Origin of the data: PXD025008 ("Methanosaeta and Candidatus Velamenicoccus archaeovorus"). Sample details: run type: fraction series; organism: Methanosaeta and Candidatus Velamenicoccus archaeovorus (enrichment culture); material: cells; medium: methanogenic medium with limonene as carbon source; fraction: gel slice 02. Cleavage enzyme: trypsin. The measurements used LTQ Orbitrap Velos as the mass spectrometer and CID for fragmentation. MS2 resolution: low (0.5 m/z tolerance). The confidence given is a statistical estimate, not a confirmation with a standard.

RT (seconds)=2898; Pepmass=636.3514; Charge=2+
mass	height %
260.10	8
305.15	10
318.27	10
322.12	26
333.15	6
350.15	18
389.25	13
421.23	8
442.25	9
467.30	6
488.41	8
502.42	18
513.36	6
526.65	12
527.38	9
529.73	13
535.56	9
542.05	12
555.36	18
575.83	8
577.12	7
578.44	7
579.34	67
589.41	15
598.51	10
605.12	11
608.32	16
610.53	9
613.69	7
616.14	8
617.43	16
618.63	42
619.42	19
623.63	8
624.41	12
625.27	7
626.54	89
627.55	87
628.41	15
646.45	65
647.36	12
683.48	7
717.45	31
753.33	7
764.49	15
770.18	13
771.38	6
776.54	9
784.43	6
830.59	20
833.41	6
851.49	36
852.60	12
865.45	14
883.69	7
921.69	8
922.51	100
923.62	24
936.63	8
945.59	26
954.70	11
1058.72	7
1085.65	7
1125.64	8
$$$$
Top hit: GGVIDLAGTVAGNK
Assignment confidence: 99%
PTMs: none; Formula: C54H94N16O19; Calculated mass: 1270.6881 Da; Share of listed intensity explained: 40%; Backbone bonds with an ion: 11 of 13; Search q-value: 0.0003; Precursor neutral mass: 1270.688 Da
What each peak is:
318.27  y3
389.25  y4
442.25  b5
488.41  y5
527.38  a6
555.36  b6
579.34  y12^2
589.41  y6
608.32  b7-18 or y13^2
626.54  b7
646.45  y7
647.36  y7 iso1
683.48  b8
717.45  y8
784.43  b9
830.59  y9
883.69  b10
936.63  b11-18
945.59  y10
954.70  b11
1058.72  y11
1125.64  b13